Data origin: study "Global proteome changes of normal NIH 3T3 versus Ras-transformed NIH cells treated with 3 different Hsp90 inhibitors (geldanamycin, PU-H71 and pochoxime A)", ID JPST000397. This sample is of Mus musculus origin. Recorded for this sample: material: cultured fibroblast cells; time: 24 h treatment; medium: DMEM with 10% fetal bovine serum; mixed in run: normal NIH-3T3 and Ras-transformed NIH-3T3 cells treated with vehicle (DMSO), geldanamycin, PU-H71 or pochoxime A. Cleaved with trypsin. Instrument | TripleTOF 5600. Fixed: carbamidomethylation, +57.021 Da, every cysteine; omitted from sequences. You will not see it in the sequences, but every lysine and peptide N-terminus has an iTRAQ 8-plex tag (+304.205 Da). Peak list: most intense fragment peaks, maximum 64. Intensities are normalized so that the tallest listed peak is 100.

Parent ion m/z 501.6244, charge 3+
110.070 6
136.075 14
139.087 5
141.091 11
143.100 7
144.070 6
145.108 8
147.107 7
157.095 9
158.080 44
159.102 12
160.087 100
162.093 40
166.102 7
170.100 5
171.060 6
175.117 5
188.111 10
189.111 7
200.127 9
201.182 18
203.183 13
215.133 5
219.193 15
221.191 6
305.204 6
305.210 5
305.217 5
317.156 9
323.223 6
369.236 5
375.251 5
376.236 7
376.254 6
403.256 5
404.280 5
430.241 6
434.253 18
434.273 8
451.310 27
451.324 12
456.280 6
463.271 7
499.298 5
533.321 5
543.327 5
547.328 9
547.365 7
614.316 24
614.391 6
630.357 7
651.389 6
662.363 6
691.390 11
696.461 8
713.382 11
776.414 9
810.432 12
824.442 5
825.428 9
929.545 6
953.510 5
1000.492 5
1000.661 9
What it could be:
* EVENLYK [90%]
Modifications: only the fixed ones
Formula: C54[13C]14H111N15[15N]2O20
Mass error: -5.8 ppm
Intensity explained: 12%
Backbone bonds with an ion: 6 of 6
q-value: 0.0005
Taxon: Mus musculus
Annotated peaks: 136.075: immonium Y, 305.210: tag ion, 434.253: b1, 451.324: y1, 533.321: b2, 614.391: y2, 662.363: b3, 776.414: b4, 953.510: y5-NH3